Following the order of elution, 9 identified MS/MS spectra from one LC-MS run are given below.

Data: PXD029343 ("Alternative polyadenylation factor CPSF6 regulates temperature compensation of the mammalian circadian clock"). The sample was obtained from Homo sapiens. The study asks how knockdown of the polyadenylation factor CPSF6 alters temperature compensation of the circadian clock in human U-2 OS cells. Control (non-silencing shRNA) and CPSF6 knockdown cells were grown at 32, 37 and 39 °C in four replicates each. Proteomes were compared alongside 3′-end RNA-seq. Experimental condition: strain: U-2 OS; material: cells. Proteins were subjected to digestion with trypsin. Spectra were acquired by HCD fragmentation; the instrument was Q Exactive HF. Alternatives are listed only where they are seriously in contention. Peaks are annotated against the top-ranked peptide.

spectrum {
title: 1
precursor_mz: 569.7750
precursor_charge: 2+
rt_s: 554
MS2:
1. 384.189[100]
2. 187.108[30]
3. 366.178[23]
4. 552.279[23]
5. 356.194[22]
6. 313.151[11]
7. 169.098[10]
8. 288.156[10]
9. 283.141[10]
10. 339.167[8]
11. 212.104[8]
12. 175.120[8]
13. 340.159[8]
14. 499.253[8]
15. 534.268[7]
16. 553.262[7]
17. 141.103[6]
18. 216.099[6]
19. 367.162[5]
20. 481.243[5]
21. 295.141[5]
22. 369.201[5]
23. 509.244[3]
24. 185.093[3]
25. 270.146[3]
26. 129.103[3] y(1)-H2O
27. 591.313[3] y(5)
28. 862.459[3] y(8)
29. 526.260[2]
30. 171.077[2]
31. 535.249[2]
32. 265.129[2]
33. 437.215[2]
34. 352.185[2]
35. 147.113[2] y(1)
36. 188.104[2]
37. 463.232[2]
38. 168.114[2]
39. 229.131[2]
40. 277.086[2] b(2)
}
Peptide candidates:
* M(ox)EGTISQQTK (90%)
Calculated monoisotopic mass: 1137.5336 Da; Order not shown by the fragments: M1-E2, G3-I5, S6-T9

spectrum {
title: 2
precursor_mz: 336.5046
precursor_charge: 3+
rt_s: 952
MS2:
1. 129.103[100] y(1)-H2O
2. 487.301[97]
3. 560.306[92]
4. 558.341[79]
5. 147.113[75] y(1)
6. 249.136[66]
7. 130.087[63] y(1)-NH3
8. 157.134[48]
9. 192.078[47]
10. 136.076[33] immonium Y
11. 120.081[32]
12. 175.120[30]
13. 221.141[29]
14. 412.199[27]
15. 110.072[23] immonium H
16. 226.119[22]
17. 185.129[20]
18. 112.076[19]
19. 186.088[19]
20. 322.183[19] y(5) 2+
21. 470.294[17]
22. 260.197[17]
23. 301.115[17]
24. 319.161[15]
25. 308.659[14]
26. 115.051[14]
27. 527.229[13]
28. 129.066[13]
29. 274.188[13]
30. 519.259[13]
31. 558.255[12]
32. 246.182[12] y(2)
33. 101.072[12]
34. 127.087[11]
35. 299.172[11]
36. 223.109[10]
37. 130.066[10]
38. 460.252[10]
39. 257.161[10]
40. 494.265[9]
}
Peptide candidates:
* NSYPHYVK (90%)
Calculated monoisotopic mass: 1006.4872 Da; Order not shown by the fragments: N1-Y3, P4-Y6

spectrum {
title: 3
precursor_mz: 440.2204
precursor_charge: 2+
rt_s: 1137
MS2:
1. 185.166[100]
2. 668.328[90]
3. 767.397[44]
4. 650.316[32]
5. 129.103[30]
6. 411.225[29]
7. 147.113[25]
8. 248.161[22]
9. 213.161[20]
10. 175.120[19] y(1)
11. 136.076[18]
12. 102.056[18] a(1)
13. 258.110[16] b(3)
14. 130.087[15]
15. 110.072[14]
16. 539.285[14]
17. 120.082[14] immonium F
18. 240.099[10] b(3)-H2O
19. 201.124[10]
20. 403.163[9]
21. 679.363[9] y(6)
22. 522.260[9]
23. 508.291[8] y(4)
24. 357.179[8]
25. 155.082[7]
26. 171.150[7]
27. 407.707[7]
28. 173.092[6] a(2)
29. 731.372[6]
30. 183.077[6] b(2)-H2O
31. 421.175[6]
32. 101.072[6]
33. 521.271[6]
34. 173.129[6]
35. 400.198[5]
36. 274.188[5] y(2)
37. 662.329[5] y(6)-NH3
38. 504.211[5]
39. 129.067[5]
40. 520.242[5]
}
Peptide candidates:
* EAGNSFVR (99%)
Calculated monoisotopic mass: 878.4246 Da; Order not shown by the fragments: E1-A2, S5-F6

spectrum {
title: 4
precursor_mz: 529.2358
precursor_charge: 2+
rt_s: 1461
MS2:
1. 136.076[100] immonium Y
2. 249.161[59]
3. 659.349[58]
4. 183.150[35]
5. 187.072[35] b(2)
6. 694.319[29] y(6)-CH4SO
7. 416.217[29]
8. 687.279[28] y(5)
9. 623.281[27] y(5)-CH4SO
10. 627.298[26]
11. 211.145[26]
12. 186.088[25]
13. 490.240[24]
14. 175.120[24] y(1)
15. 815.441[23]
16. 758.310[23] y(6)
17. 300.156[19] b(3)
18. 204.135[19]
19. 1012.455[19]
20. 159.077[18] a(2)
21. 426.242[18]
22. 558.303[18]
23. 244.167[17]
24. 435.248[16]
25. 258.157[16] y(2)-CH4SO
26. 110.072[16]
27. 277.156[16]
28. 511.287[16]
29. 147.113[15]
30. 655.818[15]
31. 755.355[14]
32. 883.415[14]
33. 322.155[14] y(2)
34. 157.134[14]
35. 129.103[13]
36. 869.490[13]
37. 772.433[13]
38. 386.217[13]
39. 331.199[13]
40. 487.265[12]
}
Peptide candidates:
* GELASYDM(ox)R (99%)
Calculated monoisotopic mass: 1056.4546 Da; Order not shown by the fragments: G1-E2, S5-D7
Apparently also in the isolation window: YLANIEQQHGNSGR, 3+, precursor 529.60. Ions: b(2) (277.156) | y(5) (490.240) | y(6) (627.298) | y(7) (755.355) | y(8) (883.415) | y(9) (1012.455)

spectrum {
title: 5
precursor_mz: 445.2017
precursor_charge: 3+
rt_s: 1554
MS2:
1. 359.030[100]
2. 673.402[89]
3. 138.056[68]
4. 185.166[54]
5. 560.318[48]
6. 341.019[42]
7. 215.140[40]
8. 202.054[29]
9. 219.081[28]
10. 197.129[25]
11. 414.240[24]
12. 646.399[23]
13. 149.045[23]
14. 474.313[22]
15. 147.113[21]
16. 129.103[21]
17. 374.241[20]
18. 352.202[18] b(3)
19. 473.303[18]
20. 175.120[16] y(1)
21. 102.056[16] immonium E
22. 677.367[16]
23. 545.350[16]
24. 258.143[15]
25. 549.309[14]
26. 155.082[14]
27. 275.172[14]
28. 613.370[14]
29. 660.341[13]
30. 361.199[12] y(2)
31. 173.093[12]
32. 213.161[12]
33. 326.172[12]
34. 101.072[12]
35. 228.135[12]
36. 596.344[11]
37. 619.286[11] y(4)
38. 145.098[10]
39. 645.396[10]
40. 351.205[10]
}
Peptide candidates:
* THLM(ox)SEEEWR (90%)
Calculated monoisotopic mass: 1332.5769 Da; Order not shown by the fragments: T1-L3, M4-E6

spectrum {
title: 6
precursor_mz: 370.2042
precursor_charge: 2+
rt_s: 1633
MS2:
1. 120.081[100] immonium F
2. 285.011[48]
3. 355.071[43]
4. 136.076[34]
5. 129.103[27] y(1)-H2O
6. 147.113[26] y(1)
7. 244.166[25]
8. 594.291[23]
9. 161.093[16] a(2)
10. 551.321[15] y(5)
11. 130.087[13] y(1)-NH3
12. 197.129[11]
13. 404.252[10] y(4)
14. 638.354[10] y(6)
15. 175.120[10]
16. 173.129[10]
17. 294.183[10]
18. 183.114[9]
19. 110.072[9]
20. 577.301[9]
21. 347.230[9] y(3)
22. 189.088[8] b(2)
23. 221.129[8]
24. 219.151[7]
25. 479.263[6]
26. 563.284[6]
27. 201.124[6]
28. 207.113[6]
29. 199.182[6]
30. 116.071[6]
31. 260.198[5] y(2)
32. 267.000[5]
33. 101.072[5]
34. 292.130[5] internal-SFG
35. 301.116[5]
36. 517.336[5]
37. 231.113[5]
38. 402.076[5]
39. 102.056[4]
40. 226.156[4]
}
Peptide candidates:
* TSFGSLK (99%)
Calculated monoisotopic mass: 738.3912 Da; Order not shown by the fragments: none

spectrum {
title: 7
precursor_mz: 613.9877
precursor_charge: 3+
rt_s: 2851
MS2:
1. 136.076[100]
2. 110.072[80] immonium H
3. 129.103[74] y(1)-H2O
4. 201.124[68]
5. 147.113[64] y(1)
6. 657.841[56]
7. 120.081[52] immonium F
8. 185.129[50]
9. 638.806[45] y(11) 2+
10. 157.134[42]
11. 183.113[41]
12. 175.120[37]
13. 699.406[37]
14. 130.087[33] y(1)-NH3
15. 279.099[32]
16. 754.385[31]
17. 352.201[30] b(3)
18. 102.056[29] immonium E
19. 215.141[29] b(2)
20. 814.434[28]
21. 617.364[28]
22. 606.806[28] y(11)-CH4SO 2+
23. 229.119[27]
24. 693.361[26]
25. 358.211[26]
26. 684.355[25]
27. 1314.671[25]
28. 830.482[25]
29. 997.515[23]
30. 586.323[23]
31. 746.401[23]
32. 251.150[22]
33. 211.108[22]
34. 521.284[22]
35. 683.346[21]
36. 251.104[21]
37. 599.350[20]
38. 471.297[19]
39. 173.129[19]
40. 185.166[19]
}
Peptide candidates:
* ITHLVPGTFNHLESM(ox)K (90%)
Calculated monoisotopic mass: 1838.9349 Da; Order not shown by the fragments: I1-T2, L4-V5, P6-M15

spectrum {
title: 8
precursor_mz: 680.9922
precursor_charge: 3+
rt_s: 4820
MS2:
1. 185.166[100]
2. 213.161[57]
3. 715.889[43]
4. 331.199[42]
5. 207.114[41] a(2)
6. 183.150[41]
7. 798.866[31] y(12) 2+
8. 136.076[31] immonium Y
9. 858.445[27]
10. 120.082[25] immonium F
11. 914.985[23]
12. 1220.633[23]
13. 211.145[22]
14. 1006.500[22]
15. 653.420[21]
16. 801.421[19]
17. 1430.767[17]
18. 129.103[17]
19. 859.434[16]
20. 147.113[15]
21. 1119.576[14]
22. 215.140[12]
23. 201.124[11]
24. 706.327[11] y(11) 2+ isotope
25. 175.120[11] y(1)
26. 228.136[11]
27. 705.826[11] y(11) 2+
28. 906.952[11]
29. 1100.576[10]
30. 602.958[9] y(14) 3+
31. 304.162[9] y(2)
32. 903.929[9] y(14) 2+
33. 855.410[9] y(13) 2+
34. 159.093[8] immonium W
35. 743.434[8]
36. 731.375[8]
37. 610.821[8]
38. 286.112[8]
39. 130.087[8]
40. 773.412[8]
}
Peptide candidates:
* SFPLWYEEALKDEEER (90%)
Calculated monoisotopic mass: 2039.9476 Da; Order not shown by the fragments: S1-F2, Y6-E14

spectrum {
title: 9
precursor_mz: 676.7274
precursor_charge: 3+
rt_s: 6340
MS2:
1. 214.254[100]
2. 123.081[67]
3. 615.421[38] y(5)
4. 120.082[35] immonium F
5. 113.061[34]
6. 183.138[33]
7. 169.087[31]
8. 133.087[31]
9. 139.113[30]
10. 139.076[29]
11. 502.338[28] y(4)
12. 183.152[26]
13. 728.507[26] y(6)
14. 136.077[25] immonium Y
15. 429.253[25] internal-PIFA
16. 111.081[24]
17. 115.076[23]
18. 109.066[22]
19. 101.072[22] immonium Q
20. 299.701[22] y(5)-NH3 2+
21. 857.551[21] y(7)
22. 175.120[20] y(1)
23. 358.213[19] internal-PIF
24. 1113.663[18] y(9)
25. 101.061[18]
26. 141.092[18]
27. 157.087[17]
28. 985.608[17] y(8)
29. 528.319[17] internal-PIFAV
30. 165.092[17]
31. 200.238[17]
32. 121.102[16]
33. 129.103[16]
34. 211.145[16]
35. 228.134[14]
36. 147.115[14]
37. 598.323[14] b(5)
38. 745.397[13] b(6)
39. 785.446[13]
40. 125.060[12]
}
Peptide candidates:
* (pyro)-QYLPIFAVQQELLTIIR (99%)
Calculated monoisotopic mass: 2027.1455 Da; Order not shown by the fragments: Q1-I5, A7-V8, T14-I16